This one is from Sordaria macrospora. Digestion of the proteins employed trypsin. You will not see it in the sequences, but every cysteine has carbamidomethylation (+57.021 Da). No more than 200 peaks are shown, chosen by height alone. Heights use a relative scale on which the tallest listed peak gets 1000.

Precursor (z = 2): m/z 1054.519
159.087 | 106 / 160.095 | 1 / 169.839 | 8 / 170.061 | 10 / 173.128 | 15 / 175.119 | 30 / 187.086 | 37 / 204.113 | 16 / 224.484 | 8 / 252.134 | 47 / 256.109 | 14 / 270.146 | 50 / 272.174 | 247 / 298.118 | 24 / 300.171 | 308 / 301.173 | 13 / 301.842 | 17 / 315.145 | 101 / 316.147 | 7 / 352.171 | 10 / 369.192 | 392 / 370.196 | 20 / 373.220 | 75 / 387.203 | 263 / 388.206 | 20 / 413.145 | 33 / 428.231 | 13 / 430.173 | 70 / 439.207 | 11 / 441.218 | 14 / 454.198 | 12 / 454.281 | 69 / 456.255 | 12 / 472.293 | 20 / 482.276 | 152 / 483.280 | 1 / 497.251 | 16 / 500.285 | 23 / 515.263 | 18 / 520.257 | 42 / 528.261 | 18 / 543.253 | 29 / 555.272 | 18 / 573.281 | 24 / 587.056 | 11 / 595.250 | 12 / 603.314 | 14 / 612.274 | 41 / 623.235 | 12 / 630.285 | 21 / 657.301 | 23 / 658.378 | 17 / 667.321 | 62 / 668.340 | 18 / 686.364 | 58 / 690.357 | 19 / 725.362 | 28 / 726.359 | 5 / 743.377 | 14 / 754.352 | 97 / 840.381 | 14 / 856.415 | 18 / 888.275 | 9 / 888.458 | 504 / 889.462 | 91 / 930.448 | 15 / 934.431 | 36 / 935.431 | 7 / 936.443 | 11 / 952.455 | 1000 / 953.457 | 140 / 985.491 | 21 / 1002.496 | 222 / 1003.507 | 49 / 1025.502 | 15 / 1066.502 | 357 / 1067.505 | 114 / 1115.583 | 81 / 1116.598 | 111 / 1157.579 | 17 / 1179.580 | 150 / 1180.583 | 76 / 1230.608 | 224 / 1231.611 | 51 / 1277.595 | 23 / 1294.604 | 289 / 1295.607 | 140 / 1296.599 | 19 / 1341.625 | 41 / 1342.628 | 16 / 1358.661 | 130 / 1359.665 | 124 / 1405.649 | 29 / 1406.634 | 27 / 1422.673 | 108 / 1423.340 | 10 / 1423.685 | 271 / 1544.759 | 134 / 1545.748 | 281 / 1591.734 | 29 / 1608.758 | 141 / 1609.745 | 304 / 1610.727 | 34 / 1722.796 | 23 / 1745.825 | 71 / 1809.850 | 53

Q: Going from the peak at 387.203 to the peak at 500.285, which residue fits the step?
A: That is a gap of 113.082, so it matches leucine or isoleucine (L/I) (residue mass 113.084).

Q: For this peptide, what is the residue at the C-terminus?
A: Residue: arginine (R).

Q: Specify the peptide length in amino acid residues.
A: Peptide length = 17 residues.

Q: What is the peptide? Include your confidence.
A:
* LWSIWQDLNPTSFM(+15.99)TPR 0.99

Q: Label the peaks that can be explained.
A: y8 = 952.455, y8-CH4SO = 888.458, b3-H2O = 369.192, y9 = 1066.502, b2 = 300.171, y11 = 1294.604, b12-H2O = 1423.685, b3 = 387.203, y2 = 272.174, y11-CH4SO = 1230.608, y9-CH4SO = 1002.496, b4-H2O = 482.276, y10 = 1179.580, y13 = 1608.758, y8 M+1 = 953.457, y11 M+1 = 1295.607, y13-CH4SO = 1544.759, y12-CH4SO = 1358.661, y12-CH4SO M+1 = 1359.665, y9 M+1 = 1067.505, y12 = 1422.673, internal WQ = 315.145, y6 = 754.352, y8-CH4SO M+1 = 889.462, y10-CH4SO = 1115.583, y10 M+1 = 1180.583, y3 = 373.220, internal WQD = 430.173, y5 = 667.321, b5 = 686.364, y11-CH4SO M+1 = 1231.611, y9-CH4SO M+1 = 1003.507, y4 = 520.257, y8-H2O = 934.431, y1 = 175.119, y13-NH3 = 1591.734, internal IWQD = 543.253, y12-NH3 = 1405.649, internal WSIW = 573.281, y11-NH3 = 1277.595, b4 = 500.285, b3-H2O M+1 = 370.196, b3 M+1 = 388.206, a4 = 472.293, y11 M+2 = 1296.599, y6-CH4SO = 690.357, internal SIWQ = 515.263, b8-NH3 = 1025.502, internal IWQ = 428.231, b2 M+1 = 301.173, y4-CH4SO = 456.255, y8-H2O M+1 = 935.431, internal WQ M+1 = 316.147, b4-H2O M+1 = 483.280

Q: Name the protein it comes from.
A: tyrosinase (SMACR_01459, A0A8S8ZTB1), residues 386 to 402.